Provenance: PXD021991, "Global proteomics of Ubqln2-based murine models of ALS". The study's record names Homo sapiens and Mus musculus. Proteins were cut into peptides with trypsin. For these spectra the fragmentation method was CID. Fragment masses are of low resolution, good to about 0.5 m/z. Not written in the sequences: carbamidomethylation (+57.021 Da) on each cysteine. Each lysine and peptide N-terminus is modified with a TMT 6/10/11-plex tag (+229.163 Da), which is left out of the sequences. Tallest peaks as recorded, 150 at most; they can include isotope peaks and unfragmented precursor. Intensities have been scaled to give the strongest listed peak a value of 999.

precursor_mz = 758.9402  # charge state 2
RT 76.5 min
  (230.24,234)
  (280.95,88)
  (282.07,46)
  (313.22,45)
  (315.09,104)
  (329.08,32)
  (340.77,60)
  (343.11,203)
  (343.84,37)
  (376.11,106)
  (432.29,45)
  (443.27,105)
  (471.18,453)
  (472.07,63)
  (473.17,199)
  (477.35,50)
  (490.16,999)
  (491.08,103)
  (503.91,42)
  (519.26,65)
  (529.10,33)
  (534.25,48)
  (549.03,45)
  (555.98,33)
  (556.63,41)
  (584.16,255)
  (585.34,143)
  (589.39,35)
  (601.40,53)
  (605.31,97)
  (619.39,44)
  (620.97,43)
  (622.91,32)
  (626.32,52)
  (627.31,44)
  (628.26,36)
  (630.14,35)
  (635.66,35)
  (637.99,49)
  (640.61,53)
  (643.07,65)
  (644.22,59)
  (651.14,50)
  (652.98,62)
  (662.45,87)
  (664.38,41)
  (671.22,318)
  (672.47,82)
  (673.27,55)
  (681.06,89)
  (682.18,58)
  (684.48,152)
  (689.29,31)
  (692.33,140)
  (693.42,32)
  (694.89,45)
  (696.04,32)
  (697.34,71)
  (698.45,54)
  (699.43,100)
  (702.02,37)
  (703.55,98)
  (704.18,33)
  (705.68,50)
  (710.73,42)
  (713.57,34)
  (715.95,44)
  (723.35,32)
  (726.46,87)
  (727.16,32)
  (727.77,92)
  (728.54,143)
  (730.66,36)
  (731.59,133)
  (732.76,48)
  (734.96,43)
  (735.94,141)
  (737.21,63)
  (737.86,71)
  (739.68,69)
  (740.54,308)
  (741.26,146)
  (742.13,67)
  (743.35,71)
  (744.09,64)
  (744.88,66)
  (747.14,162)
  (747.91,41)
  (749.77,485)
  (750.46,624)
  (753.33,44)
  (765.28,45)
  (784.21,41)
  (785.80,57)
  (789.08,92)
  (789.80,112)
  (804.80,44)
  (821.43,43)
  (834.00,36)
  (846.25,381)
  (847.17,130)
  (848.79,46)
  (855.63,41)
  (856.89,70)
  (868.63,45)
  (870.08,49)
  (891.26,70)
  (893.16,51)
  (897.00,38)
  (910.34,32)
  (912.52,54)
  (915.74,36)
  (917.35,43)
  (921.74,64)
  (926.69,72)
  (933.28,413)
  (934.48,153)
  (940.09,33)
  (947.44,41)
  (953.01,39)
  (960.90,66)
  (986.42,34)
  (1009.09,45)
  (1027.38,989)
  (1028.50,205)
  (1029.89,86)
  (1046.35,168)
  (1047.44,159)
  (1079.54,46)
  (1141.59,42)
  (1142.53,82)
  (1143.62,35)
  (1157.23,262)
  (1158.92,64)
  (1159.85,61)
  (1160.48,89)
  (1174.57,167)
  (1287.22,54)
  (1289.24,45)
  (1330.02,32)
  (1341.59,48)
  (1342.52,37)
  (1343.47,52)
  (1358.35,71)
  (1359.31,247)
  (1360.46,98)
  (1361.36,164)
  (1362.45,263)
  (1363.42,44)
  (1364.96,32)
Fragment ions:
a1 315.09
b1 343.11
y1 376.11
a2 443.27
b2 471.18
y2-NH3 473.17
y2 490.16
y2+i 491.08
b3 584.16
y3 605.31
b4 671.22
y4 692.33
y4+i 693.42
precursor-H2O(2+) 749.77
y6 846.25
y6+i 847.17
y7 933.28
b8 1027.38
b8+i 1028.50
y8 1046.35
y9 1174.57
Possible identities:
1. LQLSGPSDNK (very strong, 99%)
PTMs: only the fixed ones | Formula: C60[13C]8H115N15[15N]2O21 | Precursor mass error: -0.3 ppm | Explained intensity: 39% | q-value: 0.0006 | Protein: Protein FAM171A2 (Fam171a2, A2A699) | Order not shown by the fragments: G5-P6